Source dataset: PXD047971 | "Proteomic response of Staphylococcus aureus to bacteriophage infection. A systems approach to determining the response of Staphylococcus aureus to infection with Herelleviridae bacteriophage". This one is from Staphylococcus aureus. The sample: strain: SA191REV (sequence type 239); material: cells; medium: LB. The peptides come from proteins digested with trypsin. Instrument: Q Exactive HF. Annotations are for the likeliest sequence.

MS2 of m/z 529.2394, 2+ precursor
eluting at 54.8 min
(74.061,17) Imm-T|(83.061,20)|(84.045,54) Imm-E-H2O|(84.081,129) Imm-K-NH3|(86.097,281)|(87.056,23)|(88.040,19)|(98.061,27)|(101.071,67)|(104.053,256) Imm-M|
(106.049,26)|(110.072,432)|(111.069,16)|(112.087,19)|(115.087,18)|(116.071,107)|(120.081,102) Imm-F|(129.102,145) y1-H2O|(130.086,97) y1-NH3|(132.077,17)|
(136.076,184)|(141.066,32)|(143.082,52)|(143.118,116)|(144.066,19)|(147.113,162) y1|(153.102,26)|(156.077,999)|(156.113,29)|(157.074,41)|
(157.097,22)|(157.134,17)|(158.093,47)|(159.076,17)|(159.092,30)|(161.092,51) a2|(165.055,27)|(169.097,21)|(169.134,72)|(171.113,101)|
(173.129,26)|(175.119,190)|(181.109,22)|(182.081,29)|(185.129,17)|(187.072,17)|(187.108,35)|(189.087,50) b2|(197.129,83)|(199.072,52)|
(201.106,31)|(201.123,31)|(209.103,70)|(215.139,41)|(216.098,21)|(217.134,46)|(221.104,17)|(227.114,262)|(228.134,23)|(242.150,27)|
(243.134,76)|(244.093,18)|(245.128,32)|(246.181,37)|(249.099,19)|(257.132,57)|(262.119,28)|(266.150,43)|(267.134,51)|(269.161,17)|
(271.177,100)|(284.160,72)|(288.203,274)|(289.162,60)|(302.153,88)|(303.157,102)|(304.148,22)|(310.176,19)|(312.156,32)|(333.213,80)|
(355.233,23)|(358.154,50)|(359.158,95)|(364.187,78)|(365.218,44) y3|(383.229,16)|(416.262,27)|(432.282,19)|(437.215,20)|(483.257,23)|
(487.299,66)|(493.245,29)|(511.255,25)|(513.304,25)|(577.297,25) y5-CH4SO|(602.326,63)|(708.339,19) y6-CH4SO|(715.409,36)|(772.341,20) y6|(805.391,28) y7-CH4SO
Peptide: STPMM(ox)EAFK
Assignment confidence: 55%
Competing matches: STPM(ox)MEAFK, probability 35%
These differ only in where the modification sits.